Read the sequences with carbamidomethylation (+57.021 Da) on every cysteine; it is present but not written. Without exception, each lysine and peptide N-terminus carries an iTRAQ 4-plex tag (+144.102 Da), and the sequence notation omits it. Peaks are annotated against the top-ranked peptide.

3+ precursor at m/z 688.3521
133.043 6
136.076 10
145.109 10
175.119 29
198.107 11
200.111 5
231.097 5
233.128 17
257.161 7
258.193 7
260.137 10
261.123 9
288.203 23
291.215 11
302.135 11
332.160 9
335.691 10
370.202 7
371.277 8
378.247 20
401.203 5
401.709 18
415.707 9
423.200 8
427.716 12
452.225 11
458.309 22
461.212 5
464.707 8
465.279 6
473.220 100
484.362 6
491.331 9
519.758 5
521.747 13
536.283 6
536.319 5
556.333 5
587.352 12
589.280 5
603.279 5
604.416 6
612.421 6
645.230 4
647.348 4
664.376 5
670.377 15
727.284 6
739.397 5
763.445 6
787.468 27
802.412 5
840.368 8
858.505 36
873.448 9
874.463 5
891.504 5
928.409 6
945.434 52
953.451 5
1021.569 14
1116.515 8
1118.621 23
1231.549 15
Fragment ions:
| m/z | ion |
|---|---|
| 175.119 | y1 |
| 458.309 | y4 |
| 587.352 | y5 |
| 787.468 | y7 |
| 858.505 | y8 |
| 1021.569 | y9 |
| 1118.621 | y10 |
| 556.333 | b4 |
| 670.377 | b5 |
| 335.691 | b5^2+ |
| 415.707 | b6^2+ |
| 945.434 | b7 |
| 473.220 | b7^2+ |
| 521.747 | b8^2+ |
| 603.279 | b9^2+ |
| 257.161 | y2-NH3 |
| 928.409 | b7-NH3 |
| 464.707 | b7-NH3^2+ |
| 231.097 | TE internal |
| 233.128 | PY-CO internal |
| 261.123 | PY internal |
| 302.135 | TEA internal |
| 332.160 | PYA internal |
| 401.203 | AVTE internal |
| 645.230 | PSANCD internal |
| 133.043 | imm(C(cam)) |
| 136.076 | imm(Y) |
| 145.109 | intact tag |
Peptide call: RPSANCDPYAVTEAIVR
Conf.: very strong
Molecular formula: C85[13C]3H143N26[15N]O28S | Mass error: -2.1 ppm | Explained intensity: 62% | Measured neutral mass: 2062.034 Da

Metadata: This sample is of Mus musculus origin. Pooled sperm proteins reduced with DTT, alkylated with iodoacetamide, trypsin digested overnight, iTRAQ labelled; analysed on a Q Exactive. Proteins were subjected to digestion with trypsin. The mass spectrometer was Q Exactive.